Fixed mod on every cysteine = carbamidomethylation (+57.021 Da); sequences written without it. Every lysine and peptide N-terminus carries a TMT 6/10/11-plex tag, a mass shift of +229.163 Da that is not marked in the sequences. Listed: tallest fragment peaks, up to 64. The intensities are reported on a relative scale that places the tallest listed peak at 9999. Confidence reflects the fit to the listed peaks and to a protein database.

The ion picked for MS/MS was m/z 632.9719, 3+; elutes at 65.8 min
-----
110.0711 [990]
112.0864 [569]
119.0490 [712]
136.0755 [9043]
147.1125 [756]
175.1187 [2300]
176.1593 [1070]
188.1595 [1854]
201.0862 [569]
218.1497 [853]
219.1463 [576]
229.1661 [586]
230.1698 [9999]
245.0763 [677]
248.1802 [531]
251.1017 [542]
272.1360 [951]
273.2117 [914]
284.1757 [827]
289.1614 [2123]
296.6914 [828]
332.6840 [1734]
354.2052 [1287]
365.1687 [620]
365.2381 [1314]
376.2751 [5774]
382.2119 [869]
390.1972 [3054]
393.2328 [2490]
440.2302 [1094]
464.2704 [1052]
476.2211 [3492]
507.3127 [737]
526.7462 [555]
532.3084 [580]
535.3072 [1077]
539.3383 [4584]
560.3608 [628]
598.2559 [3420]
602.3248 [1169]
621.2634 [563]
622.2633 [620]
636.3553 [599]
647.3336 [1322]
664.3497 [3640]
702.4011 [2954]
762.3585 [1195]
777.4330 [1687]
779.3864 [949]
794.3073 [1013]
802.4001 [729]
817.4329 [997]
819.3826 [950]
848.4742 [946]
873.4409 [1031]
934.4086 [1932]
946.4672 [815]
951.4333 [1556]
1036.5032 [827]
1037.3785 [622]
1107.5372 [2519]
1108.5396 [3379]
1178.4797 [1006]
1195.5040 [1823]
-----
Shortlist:
* YRDDGDEDYYK (confidence 99%)
Modifications: only the fixed ones; Bonds covered: 8 of 10; From protein: DNA excision repair protein ERCC-6 (ERCC6, Q03468); Species: Homo sapiens; Observed mass: 1895.894 Da; Order not shown by the fragments: R2-D3, G5-D6
Interpreted peaks:
| m/z | ion |
|---|---|
| 230.1698 | intact tag |
| 136.0755 | imm Y |
| 376.2751 | y1 |
| 539.3383 | y2 |
| 476.2211 | b6++ |
| 598.2559 | b8++ |
| 390.1972 | b4++ |
| 702.4011 | y3 |
| 393.2328 | b1 |
| 934.4086 | b6-NH3 |
| 1195.5040 | b8 |
| 332.6840 | b3++ |
| 951.4333 | b6 |
| 647.3336 | b3-NH3 |
| 365.2381 | a1 |
| 762.3585 | b4-NH3 |
| 1178.4797 | b8-NH3 |
| 817.4329 | y4 |
| 272.1360 | int RD |
| 819.3826 | b5-NH3 |
| 779.3864 | b4 |
| 946.4672 | y5 |
| 245.0763 | int DE |
| 532.3084 | b2-NH3 |
| 112.0864 | imm R-NH3 |

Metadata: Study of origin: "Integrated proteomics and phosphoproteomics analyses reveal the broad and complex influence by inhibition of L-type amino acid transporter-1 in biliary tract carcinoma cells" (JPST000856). The sample originates from Homo sapiens. Conditions of this sample: strain: KKU-100; material: biliary tract cancer cells; extract: whole proteome. The proteins underwent trypsin digestion. Run on Q Exactive.